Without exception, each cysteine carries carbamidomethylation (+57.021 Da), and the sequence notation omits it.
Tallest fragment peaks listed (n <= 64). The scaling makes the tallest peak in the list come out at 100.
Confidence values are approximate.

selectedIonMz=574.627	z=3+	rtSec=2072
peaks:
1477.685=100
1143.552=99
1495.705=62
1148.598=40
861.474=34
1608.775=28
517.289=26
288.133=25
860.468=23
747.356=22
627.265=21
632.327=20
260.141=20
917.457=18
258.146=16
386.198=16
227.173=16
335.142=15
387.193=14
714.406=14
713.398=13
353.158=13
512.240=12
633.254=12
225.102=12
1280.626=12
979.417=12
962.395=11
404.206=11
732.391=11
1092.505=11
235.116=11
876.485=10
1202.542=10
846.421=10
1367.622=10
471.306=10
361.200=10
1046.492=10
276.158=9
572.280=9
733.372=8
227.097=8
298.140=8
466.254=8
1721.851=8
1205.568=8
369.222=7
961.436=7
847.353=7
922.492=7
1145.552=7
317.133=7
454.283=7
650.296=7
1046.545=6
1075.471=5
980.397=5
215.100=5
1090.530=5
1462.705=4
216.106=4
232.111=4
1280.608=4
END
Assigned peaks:
1477.69 y13-H2O
1143.55 y10
1495.71 y13
1608.78 y14
517.29 y4
747.36 y6
627.27 int(PEAVDD)
632.33 y5
917.46 y8
258.15 y2-H2O
386.20 y3-H2O
227.17 b2
387.19 y3-NH3
353.16 int(QSH)
404.21 y3
235.12 int(HP)
846.42 y7
1367.62 y12
1046.49 y9
276.16 y2
572.28 y10²⁺
298.14 int(PEA)
1205.57 b11
1280.61 y11
Top candidate: LIQSHPEAVDDIQEK
Match confidence: confident, 99%
Also possible: none found
Formula: C74H120N20O27 | Calculated monoisotopic mass: 1720.8632 Da | Bonds covered: 13 of 14 | Observed mass: 1720.859 Da | Order not fixed by the main ion series: E14-K15

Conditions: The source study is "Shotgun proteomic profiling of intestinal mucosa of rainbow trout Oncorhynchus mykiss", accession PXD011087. Species: Oncorhynchus mykiss. The sample: material: posterior intestinal mucosa; treatment: Yersinia ruckeri biotype 2 (A7959-11) bath exposure; time: 3 days post exposure; extract: FASP tryptic digest. Proteins were cut into peptides with trypsin. Instrument | TripleTOF 5600.